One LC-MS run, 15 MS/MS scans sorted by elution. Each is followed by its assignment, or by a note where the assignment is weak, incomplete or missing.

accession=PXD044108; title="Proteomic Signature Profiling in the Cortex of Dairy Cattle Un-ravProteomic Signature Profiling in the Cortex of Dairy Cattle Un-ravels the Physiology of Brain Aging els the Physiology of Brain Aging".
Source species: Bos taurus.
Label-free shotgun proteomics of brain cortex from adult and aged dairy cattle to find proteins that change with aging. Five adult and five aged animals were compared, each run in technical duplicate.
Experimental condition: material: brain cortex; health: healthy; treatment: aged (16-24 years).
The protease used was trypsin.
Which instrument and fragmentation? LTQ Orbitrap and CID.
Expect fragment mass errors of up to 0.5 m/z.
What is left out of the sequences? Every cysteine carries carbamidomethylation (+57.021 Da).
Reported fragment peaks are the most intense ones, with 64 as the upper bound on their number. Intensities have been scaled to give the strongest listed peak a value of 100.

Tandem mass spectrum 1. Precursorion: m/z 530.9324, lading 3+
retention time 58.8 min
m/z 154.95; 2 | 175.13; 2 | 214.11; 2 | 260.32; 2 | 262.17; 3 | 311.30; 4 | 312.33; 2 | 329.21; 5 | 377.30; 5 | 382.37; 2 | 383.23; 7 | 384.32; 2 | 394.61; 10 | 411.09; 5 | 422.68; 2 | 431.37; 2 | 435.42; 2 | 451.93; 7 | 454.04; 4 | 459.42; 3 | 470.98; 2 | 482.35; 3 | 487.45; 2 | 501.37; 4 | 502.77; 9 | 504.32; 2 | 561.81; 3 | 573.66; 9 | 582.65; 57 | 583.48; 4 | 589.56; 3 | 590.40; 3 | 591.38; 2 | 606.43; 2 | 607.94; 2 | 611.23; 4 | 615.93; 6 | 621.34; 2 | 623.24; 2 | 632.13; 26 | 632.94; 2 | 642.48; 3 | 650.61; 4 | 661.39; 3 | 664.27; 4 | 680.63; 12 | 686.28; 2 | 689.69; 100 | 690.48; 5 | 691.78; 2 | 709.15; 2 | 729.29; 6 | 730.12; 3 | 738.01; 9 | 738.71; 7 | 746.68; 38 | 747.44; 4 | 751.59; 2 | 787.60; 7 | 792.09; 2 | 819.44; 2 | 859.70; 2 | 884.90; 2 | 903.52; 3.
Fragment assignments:
487.45  y4
787.60  y7
394.61  y7(2+)
451.93  y8(2+)
502.77  y9(2+)
582.65  y10(2+)
632.13  y11(2+)
689.69  y12(2+)
746.68  y13(2+)
214.11  b2
329.21  b3
573.66  y10-H2O(2+)
680.63  y12-H2O(2+)
Sequence: VNDVCTN(deam)GQDLVKK
Certainty: 85%
Next best: -

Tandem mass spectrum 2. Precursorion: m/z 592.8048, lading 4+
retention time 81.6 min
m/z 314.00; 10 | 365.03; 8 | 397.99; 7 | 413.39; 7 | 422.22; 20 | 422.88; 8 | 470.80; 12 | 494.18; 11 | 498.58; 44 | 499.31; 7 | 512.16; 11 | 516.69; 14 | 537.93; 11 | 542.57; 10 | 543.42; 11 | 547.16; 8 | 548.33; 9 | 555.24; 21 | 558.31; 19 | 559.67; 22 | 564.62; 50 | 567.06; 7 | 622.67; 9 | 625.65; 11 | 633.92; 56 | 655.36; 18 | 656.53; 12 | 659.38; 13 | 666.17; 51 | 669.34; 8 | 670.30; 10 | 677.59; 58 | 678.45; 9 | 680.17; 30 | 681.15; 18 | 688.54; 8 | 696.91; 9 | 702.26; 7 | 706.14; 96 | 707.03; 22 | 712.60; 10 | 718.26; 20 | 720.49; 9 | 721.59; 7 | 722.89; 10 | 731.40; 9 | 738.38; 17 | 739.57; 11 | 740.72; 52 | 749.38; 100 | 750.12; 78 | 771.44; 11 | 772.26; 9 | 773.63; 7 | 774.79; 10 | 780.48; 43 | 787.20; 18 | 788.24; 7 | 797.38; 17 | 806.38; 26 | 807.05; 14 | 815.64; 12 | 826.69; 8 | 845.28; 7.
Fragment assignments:
512.16  y4
738.38  y6
498.58  y8(2+)
633.92  y11(2+)
677.59  y12(2+)
706.14  y13(2+)
749.38  y14(2+)
659.38  b5
Sequence: DTKKWVLSGSN(deam)GVTRPEYSSR
Certainty: 90%
Next best: -

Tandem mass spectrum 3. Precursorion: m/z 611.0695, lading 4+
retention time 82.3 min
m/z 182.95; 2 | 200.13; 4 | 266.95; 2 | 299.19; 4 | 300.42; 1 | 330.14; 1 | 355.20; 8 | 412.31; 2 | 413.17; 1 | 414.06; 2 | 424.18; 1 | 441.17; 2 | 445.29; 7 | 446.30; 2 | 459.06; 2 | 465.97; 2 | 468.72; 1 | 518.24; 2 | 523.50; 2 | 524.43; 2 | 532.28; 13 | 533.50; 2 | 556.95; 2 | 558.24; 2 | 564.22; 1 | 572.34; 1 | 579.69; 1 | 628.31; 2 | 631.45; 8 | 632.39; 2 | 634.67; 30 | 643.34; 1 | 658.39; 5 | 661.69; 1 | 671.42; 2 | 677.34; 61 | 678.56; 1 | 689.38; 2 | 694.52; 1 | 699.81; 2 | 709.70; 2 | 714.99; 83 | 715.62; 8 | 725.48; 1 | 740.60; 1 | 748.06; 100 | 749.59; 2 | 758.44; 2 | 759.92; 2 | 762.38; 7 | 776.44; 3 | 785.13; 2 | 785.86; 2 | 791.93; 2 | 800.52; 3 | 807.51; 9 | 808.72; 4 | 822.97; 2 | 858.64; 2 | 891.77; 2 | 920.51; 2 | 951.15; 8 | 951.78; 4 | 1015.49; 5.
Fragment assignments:
951.15  y17(2+)
714.99  y20(3+)
200.13  b2
299.19  b3
634.67  y17(3+) or y11(2+)
677.34  y19(3+) or b8-NH3
748.06  y21(3+) or y13-H2O(2+)
Sequence: AQVIGAPGPHDEQRPYPQGLPGR picked at isotope +1
Certainty: 55%
Next best: AQVIGAPGPHDEQRPYPQ(deam)GLPGR (prob. 40%)

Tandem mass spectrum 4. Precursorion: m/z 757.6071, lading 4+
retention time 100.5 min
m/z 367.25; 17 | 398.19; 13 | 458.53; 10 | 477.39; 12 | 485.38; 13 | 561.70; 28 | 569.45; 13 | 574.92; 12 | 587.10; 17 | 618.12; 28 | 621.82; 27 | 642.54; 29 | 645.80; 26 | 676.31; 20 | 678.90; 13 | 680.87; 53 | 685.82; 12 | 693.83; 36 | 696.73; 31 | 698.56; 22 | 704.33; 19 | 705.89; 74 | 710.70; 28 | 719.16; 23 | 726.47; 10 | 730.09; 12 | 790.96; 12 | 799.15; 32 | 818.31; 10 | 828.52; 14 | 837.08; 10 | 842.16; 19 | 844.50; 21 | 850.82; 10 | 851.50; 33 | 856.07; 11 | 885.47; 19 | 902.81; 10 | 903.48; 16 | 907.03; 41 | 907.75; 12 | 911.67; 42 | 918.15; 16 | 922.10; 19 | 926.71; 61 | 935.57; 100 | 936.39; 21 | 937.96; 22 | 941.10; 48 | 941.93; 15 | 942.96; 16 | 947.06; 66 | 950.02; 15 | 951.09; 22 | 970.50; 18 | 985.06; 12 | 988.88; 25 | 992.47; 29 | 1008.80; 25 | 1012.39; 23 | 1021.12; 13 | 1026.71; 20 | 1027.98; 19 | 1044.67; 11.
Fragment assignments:
799.15  y15(2+)
907.03  y17(2+)
935.57  y18(2+)
680.87  y20(3+)
947.06  y28(3+)
Sequence: STPTAEAEEAGIGDTSNLEDQAAGHVTQAR picked at isotope +1
Certainty: 65%
Next best: STPTAEAEEAGIGDTSN(deam)LEDQAAGHVTQAR (prob. 5%); STPTAEAEEAGIGDTSNLEDQAAGHVTQ(deam)AR (prob. 5%)

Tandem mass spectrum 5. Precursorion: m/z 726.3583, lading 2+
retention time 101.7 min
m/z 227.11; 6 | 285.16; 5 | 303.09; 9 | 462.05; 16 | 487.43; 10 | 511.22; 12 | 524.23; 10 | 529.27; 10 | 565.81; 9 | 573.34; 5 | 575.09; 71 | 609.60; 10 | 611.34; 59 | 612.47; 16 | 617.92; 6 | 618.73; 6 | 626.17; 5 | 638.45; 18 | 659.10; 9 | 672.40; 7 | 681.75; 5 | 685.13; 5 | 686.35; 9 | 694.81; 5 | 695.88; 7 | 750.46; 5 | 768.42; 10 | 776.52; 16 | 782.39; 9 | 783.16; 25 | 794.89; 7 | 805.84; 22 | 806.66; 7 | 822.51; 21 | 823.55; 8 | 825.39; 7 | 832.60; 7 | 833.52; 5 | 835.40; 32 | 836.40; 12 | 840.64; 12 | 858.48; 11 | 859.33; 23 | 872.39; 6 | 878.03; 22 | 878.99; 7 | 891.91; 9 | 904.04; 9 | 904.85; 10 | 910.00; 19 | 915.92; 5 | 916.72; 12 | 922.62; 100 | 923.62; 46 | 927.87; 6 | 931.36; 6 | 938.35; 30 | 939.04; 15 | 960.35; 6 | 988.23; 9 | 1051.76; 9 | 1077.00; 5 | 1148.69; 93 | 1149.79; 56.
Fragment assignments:
524.23  y3
611.34  y4
825.39  y6
922.62  y7
462.05  y7(2+)
1051.76  y8
1148.69  y9
575.09  y9(2+)
303.09  b4
529.27  b6
840.64  b9
285.16  b4-H2O
511.22  b6-H2O
822.51  b9-H2O
612.47  y4 M+1
823.55  b9-H2O M+1
923.62  y7 M+1
1149.79  y9 M+1
Sequence: ASGSPEPTISWYR picked at isotope +1
Certainty: 99%
Next best: -

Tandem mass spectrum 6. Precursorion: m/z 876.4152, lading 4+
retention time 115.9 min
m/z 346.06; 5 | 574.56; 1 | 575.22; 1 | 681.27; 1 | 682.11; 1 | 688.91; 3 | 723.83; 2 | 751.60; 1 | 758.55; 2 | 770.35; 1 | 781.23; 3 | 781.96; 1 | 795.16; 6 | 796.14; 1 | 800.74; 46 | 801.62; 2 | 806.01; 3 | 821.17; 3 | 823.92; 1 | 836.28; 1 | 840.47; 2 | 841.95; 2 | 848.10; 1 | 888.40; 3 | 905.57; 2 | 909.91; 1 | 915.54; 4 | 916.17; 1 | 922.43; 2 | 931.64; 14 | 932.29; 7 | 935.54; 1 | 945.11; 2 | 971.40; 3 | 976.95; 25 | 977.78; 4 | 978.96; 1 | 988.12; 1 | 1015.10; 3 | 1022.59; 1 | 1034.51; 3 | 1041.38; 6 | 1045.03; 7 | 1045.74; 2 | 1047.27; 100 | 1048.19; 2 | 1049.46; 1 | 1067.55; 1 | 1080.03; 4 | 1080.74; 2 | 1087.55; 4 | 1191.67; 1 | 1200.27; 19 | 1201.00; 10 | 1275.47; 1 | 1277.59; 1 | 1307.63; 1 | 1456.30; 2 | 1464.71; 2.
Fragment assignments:
795.16  y14(2+)
888.40  y16(2+)
931.64  y17(2+)
1045.03  y19(2+)
915.54  y25(3+)
976.95  y27(3+)
1080.03  y30(3+)
346.06  b3-H2O
1047.27  y9 or y29(3+)
Sequence: YTVPLPSPVQDSENLSGESGSFYEGTDDKARR picked at isotope +1
Certainty: 55%
Next best: YTVPLPSPVQDSENLSGESGSFYEGTDDKAR(cit)R (prob. 10%); YTVPLPSPVQ(deam)DSENLSGESGSFYEGTDDKARR (prob. 10%)

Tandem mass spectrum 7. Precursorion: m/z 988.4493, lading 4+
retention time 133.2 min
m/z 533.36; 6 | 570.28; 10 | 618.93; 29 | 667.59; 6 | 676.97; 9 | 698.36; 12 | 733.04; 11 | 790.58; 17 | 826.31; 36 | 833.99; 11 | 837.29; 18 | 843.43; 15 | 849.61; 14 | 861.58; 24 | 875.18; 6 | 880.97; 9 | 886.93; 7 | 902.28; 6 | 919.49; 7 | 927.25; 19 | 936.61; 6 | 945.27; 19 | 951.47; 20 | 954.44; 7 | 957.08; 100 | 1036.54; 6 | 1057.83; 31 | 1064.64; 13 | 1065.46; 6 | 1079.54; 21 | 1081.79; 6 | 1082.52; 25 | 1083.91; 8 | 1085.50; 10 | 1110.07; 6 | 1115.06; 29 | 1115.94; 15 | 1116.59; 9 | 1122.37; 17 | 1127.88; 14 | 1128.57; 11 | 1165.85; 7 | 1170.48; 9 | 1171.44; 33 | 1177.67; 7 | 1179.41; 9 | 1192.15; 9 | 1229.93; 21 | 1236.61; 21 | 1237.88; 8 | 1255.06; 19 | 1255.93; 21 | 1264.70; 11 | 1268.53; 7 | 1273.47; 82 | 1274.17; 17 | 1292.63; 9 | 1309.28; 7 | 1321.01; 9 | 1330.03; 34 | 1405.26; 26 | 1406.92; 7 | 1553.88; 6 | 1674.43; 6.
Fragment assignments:
1236.61  y10
618.93  y10(2+)
733.04  y12(2+)
790.58  y13(2+)
861.58  y15(2+)
927.25  y16(2+)
1057.83  y18(2+)
1115.06  y19(2+)
1229.93  y21(2+)
1273.47  y22(2+)
849.61  y22(3+)
1330.03  y23(2+)
957.08  y25(3+)
1085.50  y28(3+)
1127.88  y29(3+)
570.28  b5
698.36  b6
954.44  b8
1082.52  b9
1292.63  b11
1406.92  b25(2+)
1170.48  y20-H2O(2+)
1177.67  b21-H2O(2+)
826.31  y6 or b7
1179.41  b10 or y20(2+)
1264.70  y22-H2O(2+) or a11
Sequence: GSMYMQQQQPLLSTQ(deam)DFNMAADIDPQNADVYHHR
Certainty: 45%
Next best: GSMYMQQQQPLLSTQDFN(deam)MAADIDPQNADVYHHR (prob. 25%); GSMYMQQQQPLLSTQDFNMAADIDPQN(deam)ADVYHHR (prob. 5%)

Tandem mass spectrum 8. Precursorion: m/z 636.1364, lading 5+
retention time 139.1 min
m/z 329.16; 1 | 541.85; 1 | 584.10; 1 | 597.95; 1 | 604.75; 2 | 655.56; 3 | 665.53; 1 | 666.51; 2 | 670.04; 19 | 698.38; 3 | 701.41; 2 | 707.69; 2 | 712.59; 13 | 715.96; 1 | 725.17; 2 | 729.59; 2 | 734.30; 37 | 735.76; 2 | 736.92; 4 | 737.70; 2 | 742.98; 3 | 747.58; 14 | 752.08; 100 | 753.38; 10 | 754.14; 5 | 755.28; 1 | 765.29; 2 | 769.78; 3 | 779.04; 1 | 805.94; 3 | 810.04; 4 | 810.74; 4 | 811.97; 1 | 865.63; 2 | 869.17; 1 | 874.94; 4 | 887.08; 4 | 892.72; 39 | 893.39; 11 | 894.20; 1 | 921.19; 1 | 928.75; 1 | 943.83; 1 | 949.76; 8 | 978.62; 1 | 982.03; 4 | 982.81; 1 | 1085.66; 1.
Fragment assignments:
982.03  y17(2+)
892.72  y23(3+)
874.94  y15-H2O(2+)
Sequence: TAASGIPYHSEVPVSLKEAICEVALDYKK picked at isotope +1
Certainty: 55%
Next best: -

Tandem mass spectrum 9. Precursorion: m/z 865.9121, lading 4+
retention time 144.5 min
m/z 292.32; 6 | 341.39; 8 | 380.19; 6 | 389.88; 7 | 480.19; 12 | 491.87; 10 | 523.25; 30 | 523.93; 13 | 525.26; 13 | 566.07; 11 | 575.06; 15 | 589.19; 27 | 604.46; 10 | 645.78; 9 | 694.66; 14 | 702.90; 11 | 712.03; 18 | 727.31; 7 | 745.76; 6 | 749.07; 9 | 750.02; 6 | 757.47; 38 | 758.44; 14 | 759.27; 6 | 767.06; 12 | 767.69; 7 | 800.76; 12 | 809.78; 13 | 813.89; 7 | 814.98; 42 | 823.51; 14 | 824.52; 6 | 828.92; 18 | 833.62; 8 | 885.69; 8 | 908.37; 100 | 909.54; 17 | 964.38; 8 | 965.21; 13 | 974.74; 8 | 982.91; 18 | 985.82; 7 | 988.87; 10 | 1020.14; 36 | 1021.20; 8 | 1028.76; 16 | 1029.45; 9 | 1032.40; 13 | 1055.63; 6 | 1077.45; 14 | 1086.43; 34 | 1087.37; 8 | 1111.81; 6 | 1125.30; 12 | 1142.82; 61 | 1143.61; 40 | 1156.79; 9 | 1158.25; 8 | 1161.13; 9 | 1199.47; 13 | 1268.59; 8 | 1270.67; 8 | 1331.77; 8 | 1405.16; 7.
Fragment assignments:
757.47  y6
885.69  y7
1055.63  y9
1156.79  y10
813.89  y13(2+)
964.38  y16(2+)
1028.76  y17(2+)
1086.43  y18(2+)
1142.82  y19(2+)
1199.47  y20(2+)
1331.77  y22(2+)
589.19  b10(2+)
645.78  b11(2+)
702.90  b12(2+)
767.06  b13(2+)
823.51  b14(2+)
1020.14  b26(3+)
480.19  b5-H2O
758.44  y6 M+1
Sequence: EGSSHNWQHIIDQIGMFCYTGLKPEQVER picked at isotope +1
Certainty: 55%
Next best: EGSSHN(deam)WQHIIDQIGMFCYTGLKPEQVER (prob. 10%); EGSSHNWQHIIDQ(deam)IGMFCYTGLKPEQVER (prob. 10%); EGSSHNWQ(deam)HIIDQIGMFCYTGLKPEQVER (prob. 5%)

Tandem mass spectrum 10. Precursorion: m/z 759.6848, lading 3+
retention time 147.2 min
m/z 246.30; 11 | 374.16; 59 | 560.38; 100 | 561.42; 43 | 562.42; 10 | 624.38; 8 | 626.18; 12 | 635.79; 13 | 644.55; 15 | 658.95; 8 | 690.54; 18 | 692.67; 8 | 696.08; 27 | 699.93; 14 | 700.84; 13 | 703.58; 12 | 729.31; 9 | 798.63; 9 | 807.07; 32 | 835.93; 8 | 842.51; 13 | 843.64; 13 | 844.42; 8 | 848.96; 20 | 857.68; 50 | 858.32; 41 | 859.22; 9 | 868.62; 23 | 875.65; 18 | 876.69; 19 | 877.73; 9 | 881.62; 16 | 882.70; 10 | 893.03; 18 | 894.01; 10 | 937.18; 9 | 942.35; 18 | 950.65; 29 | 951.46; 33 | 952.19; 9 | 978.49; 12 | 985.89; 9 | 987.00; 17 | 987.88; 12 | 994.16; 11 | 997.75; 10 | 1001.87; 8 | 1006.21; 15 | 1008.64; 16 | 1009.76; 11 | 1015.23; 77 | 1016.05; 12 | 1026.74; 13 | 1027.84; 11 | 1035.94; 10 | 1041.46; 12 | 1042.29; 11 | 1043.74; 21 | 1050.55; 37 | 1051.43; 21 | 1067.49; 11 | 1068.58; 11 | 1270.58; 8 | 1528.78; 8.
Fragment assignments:
937.18  y8
951.46  y17(2+)
635.79  b11(2+)
857.68  b15(2+)
848.96  b15-H2O(2+)
1008.64  b18(2+) or y9
Sequence: Q(deam)MDPLNEDVLLAMENMGLDK
Certainty: 25%
Next best: QMDPLN(deam)EDVLLAMENMGLDK (prob. 10%); IFDYSPLDPTQDFNTQM(ox)TK (prob. 5%)

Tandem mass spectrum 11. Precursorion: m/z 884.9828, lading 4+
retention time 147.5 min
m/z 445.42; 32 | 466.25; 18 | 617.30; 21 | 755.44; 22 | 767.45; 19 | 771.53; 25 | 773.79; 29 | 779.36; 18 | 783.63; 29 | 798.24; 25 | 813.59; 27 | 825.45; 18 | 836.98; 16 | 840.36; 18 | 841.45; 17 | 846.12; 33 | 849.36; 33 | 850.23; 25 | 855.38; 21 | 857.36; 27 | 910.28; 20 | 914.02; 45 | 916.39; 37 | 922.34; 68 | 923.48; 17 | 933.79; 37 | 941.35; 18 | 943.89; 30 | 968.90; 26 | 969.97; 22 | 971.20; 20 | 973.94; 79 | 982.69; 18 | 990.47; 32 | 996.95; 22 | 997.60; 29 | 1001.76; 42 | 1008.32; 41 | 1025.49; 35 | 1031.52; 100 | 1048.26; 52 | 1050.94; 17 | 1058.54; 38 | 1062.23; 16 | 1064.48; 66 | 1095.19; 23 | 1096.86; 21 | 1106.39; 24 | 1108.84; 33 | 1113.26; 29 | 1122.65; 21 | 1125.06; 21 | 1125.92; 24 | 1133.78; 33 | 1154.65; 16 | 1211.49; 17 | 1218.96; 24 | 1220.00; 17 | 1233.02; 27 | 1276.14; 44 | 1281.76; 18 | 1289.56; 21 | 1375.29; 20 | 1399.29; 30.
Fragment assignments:
445.42  y4
773.79  y8
973.94  y10
1050.94  b11
1233.02  b24(2+)
1031.52  b31(3+)
1125.92  y12-H2O
Sequence: EGVVHGVTTVAEKTKEQVTNVGEAVVTGVTAVAQK picked at isotope +1
Certainty: 70%
Next best: EGVVHGVTTVAEKTKEQVTN(deam)VGEAVVTGVTAVAQK (prob. 5%)

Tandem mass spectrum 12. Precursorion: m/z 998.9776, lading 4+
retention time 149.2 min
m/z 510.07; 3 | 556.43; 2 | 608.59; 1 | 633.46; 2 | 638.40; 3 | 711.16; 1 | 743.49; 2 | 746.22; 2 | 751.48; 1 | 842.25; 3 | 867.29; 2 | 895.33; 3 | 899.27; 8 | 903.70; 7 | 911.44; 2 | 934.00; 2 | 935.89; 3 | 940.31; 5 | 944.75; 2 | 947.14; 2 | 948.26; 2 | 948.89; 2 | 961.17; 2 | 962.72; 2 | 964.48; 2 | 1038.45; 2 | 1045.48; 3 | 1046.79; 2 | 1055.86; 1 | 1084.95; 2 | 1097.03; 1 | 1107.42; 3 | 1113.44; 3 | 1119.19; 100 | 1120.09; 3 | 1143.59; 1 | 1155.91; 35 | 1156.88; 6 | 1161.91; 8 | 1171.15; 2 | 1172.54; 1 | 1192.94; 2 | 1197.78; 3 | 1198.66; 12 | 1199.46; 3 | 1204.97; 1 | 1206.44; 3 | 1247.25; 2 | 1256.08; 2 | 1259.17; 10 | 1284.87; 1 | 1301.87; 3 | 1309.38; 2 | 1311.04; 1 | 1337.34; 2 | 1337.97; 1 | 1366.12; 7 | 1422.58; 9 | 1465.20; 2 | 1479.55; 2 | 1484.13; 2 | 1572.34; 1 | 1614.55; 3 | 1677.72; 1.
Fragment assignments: -
Sequence: unknown

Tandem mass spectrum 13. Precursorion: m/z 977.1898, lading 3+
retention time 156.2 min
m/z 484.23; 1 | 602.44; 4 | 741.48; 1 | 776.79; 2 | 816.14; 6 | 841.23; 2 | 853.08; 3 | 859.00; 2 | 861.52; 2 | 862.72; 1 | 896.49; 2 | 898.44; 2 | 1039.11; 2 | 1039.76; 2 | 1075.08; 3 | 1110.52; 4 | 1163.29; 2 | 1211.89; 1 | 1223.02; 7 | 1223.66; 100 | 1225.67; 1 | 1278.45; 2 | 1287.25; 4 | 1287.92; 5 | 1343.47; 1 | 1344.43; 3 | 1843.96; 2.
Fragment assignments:
602.44  y6
776.79  y16(2+)
1075.08  y22(2+)
1110.52  y23(2+)
1223.66  y25(2+)
1287.92  y26(2+)
1344.43  y27(2+)
484.23  b4
Sequence: ELLQPEAAVALLEAQ(deam)AGTGHVIDPATSAR
Certainty: 50%
Next best: -

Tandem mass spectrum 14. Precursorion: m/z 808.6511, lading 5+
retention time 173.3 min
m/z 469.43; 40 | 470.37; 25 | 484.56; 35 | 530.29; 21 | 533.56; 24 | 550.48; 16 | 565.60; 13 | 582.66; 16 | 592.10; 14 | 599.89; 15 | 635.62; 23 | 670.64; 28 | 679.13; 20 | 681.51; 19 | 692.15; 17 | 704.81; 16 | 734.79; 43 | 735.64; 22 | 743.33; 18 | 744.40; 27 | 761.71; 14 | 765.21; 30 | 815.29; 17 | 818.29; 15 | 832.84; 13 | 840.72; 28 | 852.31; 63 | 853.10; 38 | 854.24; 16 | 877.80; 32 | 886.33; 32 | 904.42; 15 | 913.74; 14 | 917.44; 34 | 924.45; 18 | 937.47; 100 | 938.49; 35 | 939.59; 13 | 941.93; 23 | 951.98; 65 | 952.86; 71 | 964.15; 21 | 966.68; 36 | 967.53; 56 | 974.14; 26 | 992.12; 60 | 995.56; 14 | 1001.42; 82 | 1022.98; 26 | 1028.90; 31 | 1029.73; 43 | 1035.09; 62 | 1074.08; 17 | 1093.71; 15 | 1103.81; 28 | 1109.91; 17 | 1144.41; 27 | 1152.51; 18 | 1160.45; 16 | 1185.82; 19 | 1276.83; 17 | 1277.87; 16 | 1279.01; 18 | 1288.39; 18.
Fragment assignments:
533.56  y5
670.64  y6
840.72  y8
937.47  y9
469.43  y9(2+)
1185.82  y11
743.33  y14(2+)
1103.81  y21(2+)
1160.45  y22(2+)
484.56  b4
941.93  b8
592.10  b10(2+)
692.15  b12(2+)
917.44  b16(2+)
966.68  b17(2+)
1074.08  b19(2+)
1279.01  b11-NH3
913.74  a8 or b25(3+)
938.49  y9 M+1
Sequence: LRVDPVNFKLLSHSLLVTLASHLPSDFTPAVHASLDK picked at isotope +1
Certainty: 60%
Next best: LRVDPVN(deam)FKLLSHSLLVTLASHLPSDFTPAVHASLDK (prob. 15%); LR(cit)VDPVNFKLLSHSLLVTLASHLPSDFTPAVHASLDK (prob. 10%)

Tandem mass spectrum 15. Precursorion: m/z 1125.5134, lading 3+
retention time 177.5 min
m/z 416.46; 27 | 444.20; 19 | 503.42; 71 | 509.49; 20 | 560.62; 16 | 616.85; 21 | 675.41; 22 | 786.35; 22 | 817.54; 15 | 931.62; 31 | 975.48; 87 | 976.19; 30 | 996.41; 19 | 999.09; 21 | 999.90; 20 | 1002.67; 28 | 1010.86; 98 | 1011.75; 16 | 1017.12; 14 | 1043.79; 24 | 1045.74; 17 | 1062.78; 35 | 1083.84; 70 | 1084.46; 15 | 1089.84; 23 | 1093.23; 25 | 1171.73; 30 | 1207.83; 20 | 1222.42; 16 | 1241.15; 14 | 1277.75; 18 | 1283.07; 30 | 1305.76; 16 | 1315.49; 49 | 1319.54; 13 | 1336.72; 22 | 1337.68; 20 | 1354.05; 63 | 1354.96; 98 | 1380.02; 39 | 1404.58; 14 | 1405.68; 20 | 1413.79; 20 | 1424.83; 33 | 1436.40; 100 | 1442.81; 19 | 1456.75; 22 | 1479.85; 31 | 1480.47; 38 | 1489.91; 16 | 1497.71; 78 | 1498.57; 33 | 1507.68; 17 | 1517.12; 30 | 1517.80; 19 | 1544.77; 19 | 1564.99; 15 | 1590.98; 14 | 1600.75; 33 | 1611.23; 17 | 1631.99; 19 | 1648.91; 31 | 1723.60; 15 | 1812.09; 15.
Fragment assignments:
416.46  y4
931.62  y8
1062.78  y9
1354.05  y11
1424.83  y12
1222.42  y21(2+)
1207.83  b12
1354.96  b13
976.19  b19(2+)
1093.23  b21(2+)
1315.49  b24(2+)
1480.47  b27(2+)
1600.75  b30(2+)
1045.74  y9-NH3
786.35  b8-H2O
817.54  b16-H2O(2+)
503.42  y5 or b5
1336.72  b13-H2O or y11-NH3
Sequence: LCGGDDDAAGQFFPEAAQ(deam)VAYQMWELSAVAR
Certainty: 70%
Next best: -